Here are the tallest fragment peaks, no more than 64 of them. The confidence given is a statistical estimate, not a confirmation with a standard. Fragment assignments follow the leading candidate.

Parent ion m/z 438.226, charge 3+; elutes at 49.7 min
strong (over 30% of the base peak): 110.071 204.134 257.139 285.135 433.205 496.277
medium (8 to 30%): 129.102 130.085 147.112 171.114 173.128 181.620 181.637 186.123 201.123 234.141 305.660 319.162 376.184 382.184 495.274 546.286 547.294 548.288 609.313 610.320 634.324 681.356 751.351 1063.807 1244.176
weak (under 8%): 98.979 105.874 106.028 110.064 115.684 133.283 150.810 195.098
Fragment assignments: Imm-H = 110.071; y1-18 = 129.102; y1-17 = 130.085; y1 = 147.112; int(IG) = 171.114; int(SI-28) = 173.128; y2-18 = 186.123; int(SI) = 201.123; y2 = 204.134; a2 = 257.139; b2 = 285.135; y3 = 319.162; y4 = 376.184; b3 = 382.184; y5 = 433.205; b4 = 495.274; y6 = 546.286; b5 = 609.313
Peptide call: HFPINASIGGDGK, 0.99
Elemental formula: C58H89N17O18; Calculated mass: 1311.6571 Da; Share of listed intensity explained: 65%; Backbone bonds with an ion: 10 of 12; Observed mass: 1311.656 Da; Residues the ladder does not order: H1-F2, A6-S7

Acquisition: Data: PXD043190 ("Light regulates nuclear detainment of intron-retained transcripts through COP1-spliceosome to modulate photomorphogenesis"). Organism: Arabidopsis thaliana. The study asks how light and the E3 ligase COP1 control intron retention and nuclear detainment of intron-retained transcripts through the spliceosome during Arabidopsis seedling photomorphogenesis. For this proteomics part, tagged dominant cop1-6 suppressor proteins (DCS1–DCS6) were immunoprecipitated from overexpression lines, and co-purified proteins were identified to define the DCS interactomes and their links to the spliceosome. The protease used was trypsin. For these measurements the instrument was Orbitrap Fusion and fragmentation was done by HCD.